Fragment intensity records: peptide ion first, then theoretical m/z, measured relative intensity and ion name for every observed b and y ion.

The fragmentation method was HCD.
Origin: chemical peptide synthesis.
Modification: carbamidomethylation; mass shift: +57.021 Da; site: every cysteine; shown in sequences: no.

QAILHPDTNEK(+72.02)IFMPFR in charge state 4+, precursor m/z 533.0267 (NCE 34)
660.3828 -- 100 "b6"
313.1870 -- 55 "b3"
322.1874 -- 31 "y2"
563.3300 -- 29 "b5"
505.7782 -- 20 "y7^2+"
388.2085 -- 17 "b7^2+"
1010.5492 -- 15 "y7"
175.1190 -- 15 "y1"
426.2711 -- 12 "b4"
330.6950 -- 3 "b6^2+"

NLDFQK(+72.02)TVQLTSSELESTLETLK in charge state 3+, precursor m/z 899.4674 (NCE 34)
228.1343 -- 100 "b2"
791.4509 -- 97 "y7"
920.4935 -- 94 "y8"
1033.5775 -- 84 "y9"
361.2445 -- 56 "y3"
1336.6842 -- 56 "y12"
343.1612 -- 46 "b3"
490.2871 -- 45 "y4"
1249.6522 -- 42 "y11"
1437.7319 -- 42 "y13"
818.4043 -- 40 "b6"
704.4189 -- 35 "y6"
147.1128 -- 34 "y1"
603.3712 -- 33 "y5"
1162.6201 -- 32 "y10"
919.4520 -- 31 "b7"
1146.5790 -- 25 "b9"
1018.5204 -- 25 "b8"
618.2882 -- 25 "b5"
260.1969 -- 23 "y2"
490.2296 -- 18 "b4"
1550.8159 -- 12 "y14"
1259.6631 -- 8 "b10"
1678.8745 -- 6 "y15"
509.7638 -- 6 "b8^2+"
573.7931 -- 5 "b9^2+"
630.3351 -- 5 "b10^2+"
460.2296 -- 5 "b7^2+"
1360.7107 -- 4 "b11"

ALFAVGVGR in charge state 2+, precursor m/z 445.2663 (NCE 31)
705.4042 -- 100 "y7"
388.2303 -- 79 "y4"
487.2987 -- 67 "y5"
558.3358 -- 65 "y6"
185.1284 -- 54 "b2"
175.1190 -- 37 "y1"
332.1969 -- 22 "b3"
403.2340 -- 20 "b4"
232.1404 -- 9 "y2"
331.2088 -- 4 "y3"
658.3923 -- 3 "b7"
818.4883 -- 1 "y8"
502.3024 -- 1 "b5"
715.4138 -- 1 "b8"

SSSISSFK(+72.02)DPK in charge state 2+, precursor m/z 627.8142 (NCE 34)
880.4411 -- 100 "y7"
244.1656 -- 84 "y2"
793.4091 -- 31 "y6"
1080.5571 -- 14 "y9"
706.3770 -- 14 "y5"
993.5251 -- 14 "y8"
175.0713 -- 12 "b2"
262.1034 -- 12 "b3"
559.3086 -- 10 "y4"
359.1925 -- 10 "y3"
147.1128 -- 7 "y1"
375.1874 -- 2 "b4"
462.2195 -- 2 "b5"

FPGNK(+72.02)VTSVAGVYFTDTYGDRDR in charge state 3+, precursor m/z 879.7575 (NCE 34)
961.9476 -- 100 "y17^2+"
1011.4818 -- 77 "y18^2+"
175.1190 -- 42 "y1"
1197.0720 -- 40 "y21^2+"
441.7068 -- 33 "y7^2+"
911.4238 -- 28 "y16^2+"
818.3735 -- 27 "y14^2+"
1111.5398 -- 20 "y19^2+"
882.4064 -- 20 "y7"
223.6271 -- 18 "y3^2+"
1168.5613 -- 13 "y20^2+"
867.9077 -- 13 "y15^2+"
245.1284 -- 12 "b2"
782.8550 -- 11 "y13^2+"
416.1928 -- 11 "b4"
446.2470 -- 11 "y3"
616.3090 -- 9 "b5"
704.8101 -- 9 "y11^2+"
302.1499 -- 7 "b3"
1245.5984 -- 6 "y22^2+"
290.1459 -- 6 "y2"
1408.6128 -- 5 "y11"
1130.5841 -- 4 "b11"
623.2784 -- 4 "y10^2+"
715.3774 -- 4 "b6"
754.3442 -- 3 "y12^2+"
549.7441 -- 2 "y9^2+"

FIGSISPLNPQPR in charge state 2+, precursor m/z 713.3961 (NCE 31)
908.4948 -- 100 "y8"
821.4628 -- 80 "y7"
1165.6324 -- 65 "y11"
261.1598 -- 40 "b2"
497.2831 -- 35 "y4"
272.1717 -- 35 "y2"
1021.5789 -- 25 "y9"
611.3260 -- 22 "y5"
405.2133 -- 16 "b4"
318.1812 -- 15 "b3"
411.2350 -- 13 "y7^2+"
175.1190 -- 12 "y1"
1108.6110 -- 10 "y10"
724.4100 -- 7 "y6"
454.7511 -- 3 "y8^2+"
400.2303 -- 2 "y3"
518.2973 -- 2 "b5"
1278.7164 -- 1 "y12"
1026.5619 -- 1 "b10"
815.4662 -- 1 "b8"

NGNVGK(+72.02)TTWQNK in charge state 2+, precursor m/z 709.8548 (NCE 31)
1034.5265 -- 100 "y8"
286.1146 -- 71 "b3"
777.3890 -- 42 "y6"
385.1830 -- 40 "b4"
147.1128 -- 39 "y1"
172.0717 -- 38 "b2"
372.1878 -- 29 "b7^2+"
261.1557 -- 21 "y2"
575.2936 -- 19 "y4"
676.3413 -- 17 "y5"
389.2143 -- 16 "y3"
1133.5950 -- 14 "y9"
977.5051 -- 13 "y7"
642.3206 -- 12 "b6"
743.3682 -- 9 "b7"
422.7116 -- 5 "b8^2+"
579.7805 -- 4 "b10^2+"
844.4159 -- 4 "b8"

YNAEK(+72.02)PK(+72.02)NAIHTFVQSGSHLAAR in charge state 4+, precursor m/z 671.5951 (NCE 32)
669.3571 -- 100 "y18^3+"
278.1135 -- 68 "b2"
1003.5320 -- 63 "y18^2+"
926.4802 -- 27 "y9"
798.4217 -- 26 "y8"
175.1190 -- 25 "y1"
854.9475 -- 24 "y16^2+"
349.1506 -- 21 "b3"
711.3896 -- 20 "y7"
654.3682 -- 19 "y6"
705.8542 -- 18 "b11^2+"
705.8655 -- 18 "y13^2+"
1015.5025 -- 13 "b17^2+"
637.3248 -- 12 "b10^2+"
637.3360 -- 12 "y12^2+"
1273.6648 -- 11 "y12"
797.9261 -- 10 "y15^2+"
736.0624 -- 10 "y19^3+"
1172.6171 -- 8 "y11"
586.8122 -- 8 "y11^2+"
246.1561 -- 8 "y2"
478.1932 -- 8 "b4"
1025.5487 -- 7 "y10"
430.2773 -- 7 "y4"
532.2864 -- 7 "y15^3+"
513.2780 -- 6 "y10^2+"
356.1985 -- 5 "y7^2+"
567.3362 -- 5 "y5"
317.1932 -- 5 "y3"
637.0062 -- 5 "y17^3+"
463.7438 -- 5 "y9^2+"
570.3008 -- 5 "y16^3+"
829.9123 -- 4 "b13^2+"
1410.7012 -- 4 "b11"
1410.7236 -- 4 "y13"
762.4075 -- 4 "y14^2+"
470.9052 -- 3 "b11^3+"
470.9128 -- 3 "y13^3+"
1103.5900 -- 3 "y19^2+"
399.7145 -- 3 "y8^2+"
779.0766 -- 3 "y20^3+"
327.6877 -- 2 "y6^2+"
678.3093 -- 2 "b5"
553.6106 -- 2 "b13^3+"
1523.8077 -- 1 "y14"
388.1847 -- 1 "b6^2+"
955.0056 -- 1 "y17^2+"
802.7557 -- 1 "y21^3+"
879.4465 -- 1 "b14^2+"
813.4081 -- 1 "b21^3+"
1594.8448 -- 1 "y15"
545.2642 -- 1 "b8^2+"

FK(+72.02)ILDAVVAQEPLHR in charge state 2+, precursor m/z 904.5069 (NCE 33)
348.1918 -- 100 "b2"
1234.6538 -- 68 "y11"
949.5214 -- 68 "y8"
850.4530 -- 56 "y7"
1347.7379 -- 54 "y12"
175.1190 -- 44 "y1"
1460.8220 -- 41 "y13"
1119.6270 -- 40 "y10"
461.2758 -- 39 "b3"
522.3147 -- 39 "y4"
1048.5898 -- 31 "y9"
779.4158 -- 17 "y6"
651.3573 -- 10 "y5"
760.4240 -- 7 "b6"
312.1779 -- 5 "y2"

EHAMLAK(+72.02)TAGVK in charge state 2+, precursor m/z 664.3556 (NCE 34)
267.1088 -- 100 "b2"
1061.6023 -- 100 "y10"
338.1459 -- 74 "b3"
990.5652 -- 66 "y9"
746.4407 -- 53 "y7"
859.5247 -- 53 "y8"
475.2875 -- 31 "y5"
599.8343 -- 27 "y11^2+"
147.1128 -- 26 "y1"
675.4036 -- 25 "y6"
374.2398 -- 20 "y4"
303.2027 -- 17 "y3"
469.1864 -- 14 "b4"
653.3076 -- 11 "b6"
582.2704 -- 8 "b5"
853.4236 -- 8 "b7"
1082.5299 -- 7 "b10"
246.1812 -- 6 "y2"
1181.5983 -- 2 "b11"
954.4713 -- 1 "b8"
477.7393 -- 1 "b8^2+"

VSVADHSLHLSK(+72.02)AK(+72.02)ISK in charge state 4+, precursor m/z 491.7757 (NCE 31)
187.1077 -- 100 "b2"
839.9598 -- 67 "y14^2+"
622.3424 -- 59 "y16^3+"
905.5302 -- 52 "y7"
618.3821 -- 45 "y5"
593.3317 -- 36 "y15^3+"
560.3090 -- 35 "y14^3+"
234.1448 -- 32 "y2"
1018.6143 -- 25 "y8"
746.9277 -- 25 "y12^2+"
818.4982 -- 16 "y6"
804.4412 -- 15 "y13^2+"
536.6299 -- 15 "y13^3+"
147.1128 -- 15 "y1"
316.1629 -- 12 "b9^3+"
347.2289 -- 11 "y3"
573.7988 -- 11 "b11^2+"
473.2527 -- 11 "b13^3+"
509.8108 -- 11 "y8^2+"
547.3450 -- 8 "y4"
357.2133 -- 7 "b4"
678.3983 -- 6 "y11^2+"
578.3402 -- 6 "y9^2+"
472.2402 -- 5 "b5"
473.7407 -- 5 "b9^2+"
1268.7572 -- 5 "y10"
709.3754 -- 4 "b13^2+"
634.8823 -- 3 "y10^2+"
498.2876 -- 3 "y12^3+"
609.2991 -- 2 "b6"
1355.7893 -- 2 "y11"
1346.7063 -- 1 "b12"
809.4152 -- 1 "b8"
809.4334 -- 1 "b14^2+"

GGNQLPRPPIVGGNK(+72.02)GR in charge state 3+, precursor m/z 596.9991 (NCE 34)
660.3807 -- 100 "y12^2+"
716.9228 -- 32 "y13^2+"
1066.6003 -- 20 "y10"
759.4108 -- 15 "y7"
780.9521 -- 10 "y14^2+"
533.8038 -- 8 "y10^2+"
229.0931 -- 7 "b3"
357.1517 -- 7 "b4"
611.8544 -- 5 "y11^2+"
603.3209 -- 4 "y5"
470.2358 -- 4 "b5"
1030.5792 -- 4 "b10"
115.0502 -- 3 "b2"
969.5476 -- 3 "y9"
175.1190 -- 3 "y1"
723.3896 -- 2 "b7"
872.4948 -- 2 "y8"
546.2994 -- 2 "y4"
232.1404 -- 1 "y2"
410.7249 -- 1 "b8^2+"
380.2090 -- 1 "y7^2+"
330.6748 -- 1 "y6^2+"
485.2774 -- 1 "y9^2+"
1129.6477 -- 1 "b11"
432.2565 -- 1 "y3"
837.9736 -- 1 "y15^2+"
515.7933 -- 1 "b10^2+"
459.2512 -- 1 "b9^2+"
302.1641 -- 1 "y5^2+"
565.3275 -- 1 "b11^2+"
820.4424 -- 1 "b8"
567.2885 -- 1 "b6"
273.6534 -- 1 "y4^2+"